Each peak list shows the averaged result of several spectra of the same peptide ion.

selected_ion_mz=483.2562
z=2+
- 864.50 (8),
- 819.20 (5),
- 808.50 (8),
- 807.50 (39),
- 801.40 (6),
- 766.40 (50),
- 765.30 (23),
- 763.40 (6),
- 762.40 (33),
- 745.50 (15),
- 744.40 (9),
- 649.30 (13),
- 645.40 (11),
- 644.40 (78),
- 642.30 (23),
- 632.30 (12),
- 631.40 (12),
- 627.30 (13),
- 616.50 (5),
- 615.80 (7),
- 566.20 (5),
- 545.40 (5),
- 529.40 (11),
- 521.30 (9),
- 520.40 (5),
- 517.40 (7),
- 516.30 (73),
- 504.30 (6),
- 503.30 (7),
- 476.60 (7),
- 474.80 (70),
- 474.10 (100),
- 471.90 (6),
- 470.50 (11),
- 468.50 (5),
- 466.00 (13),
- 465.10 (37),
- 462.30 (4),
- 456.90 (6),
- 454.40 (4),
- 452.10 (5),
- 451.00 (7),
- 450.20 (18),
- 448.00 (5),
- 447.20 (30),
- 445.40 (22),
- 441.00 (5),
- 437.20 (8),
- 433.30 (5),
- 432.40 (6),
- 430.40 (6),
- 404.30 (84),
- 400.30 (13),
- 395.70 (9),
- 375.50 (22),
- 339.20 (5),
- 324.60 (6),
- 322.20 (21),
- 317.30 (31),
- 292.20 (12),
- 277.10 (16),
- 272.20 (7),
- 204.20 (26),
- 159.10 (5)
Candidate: TGYQAQIGK
Assignment confidence: very high, 99%
Lower-ranked matches: none close
Modified residues: none
Chemical formula: C42H68N12O14
Explained intensity: 55%
Source protein: Probable eukaryotic translation initiation factor 2 subunit beta (tif212, P56329)
Species: Schizosaccharomyces pombe
Residues the ladder does not order: G8-K9
Marked peaks:
mz,ion
474.10,precursor-H2O++
404.30,y7++
644.40,y6
516.30,y5
807.50,y7
762.40,b7
317.30,y3
204.20,y2
445.40,y4
322.20,b3
450.20,b4
649.30,b6
631.40,b6-H2O
645.40,y6 M+1
521.30,b5
744.40,b7-H2O
864.50,y8
808.50,y7 M+1
517.40,y5 M+1
503.30,b5-H2O
763.40,b7 M+1
801.40,b8-H2O
159.10,b2

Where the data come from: Species: Schizosaccharomyces pombe. The technique used to fragment the peptides was CID. Low-resolution MS/MS; allow 0.5 m/z on fragment masses.